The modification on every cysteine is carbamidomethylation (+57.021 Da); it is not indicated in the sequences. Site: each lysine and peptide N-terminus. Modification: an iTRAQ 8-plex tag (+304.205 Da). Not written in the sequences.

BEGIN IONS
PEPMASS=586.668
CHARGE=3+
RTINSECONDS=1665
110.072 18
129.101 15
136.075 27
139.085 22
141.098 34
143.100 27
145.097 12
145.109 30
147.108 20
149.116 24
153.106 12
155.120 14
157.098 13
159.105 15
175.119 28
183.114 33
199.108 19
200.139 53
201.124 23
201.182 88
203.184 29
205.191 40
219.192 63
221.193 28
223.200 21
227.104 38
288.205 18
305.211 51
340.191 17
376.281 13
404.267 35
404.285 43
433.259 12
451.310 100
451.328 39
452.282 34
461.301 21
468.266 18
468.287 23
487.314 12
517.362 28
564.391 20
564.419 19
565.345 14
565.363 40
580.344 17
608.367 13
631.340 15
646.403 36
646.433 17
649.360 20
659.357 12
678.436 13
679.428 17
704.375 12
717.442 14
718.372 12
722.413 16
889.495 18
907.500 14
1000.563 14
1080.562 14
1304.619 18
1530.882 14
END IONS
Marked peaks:
451.310  y1
565.363  y2
678.436  y3
452.282  b1
580.344  b2
1080.562  b7
649.360  b3-18
305.211  cleaved tag
Sequence: FQSLNADINK (very likely)
Elemental formula: C64[13C]14H128N20[15N]2O23 | Theoretical neutral mass: 1756.9933 Da | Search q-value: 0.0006 | Protein's organism: Felis catus

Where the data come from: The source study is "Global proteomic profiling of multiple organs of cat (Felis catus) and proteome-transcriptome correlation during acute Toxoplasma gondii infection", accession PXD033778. The sample originates from Felis catus. Cats were orally infected with Toxoplasma gondii PRU cysts or given PBS, and six organs were harvested on day 7 post-infection. iTRAQ 8-plex proteomics compared infected and control cats in each organ. Sample details: time: 7 days post-infection. Cleavage enzyme: trypsin. Spectra from TripleTOF 5600.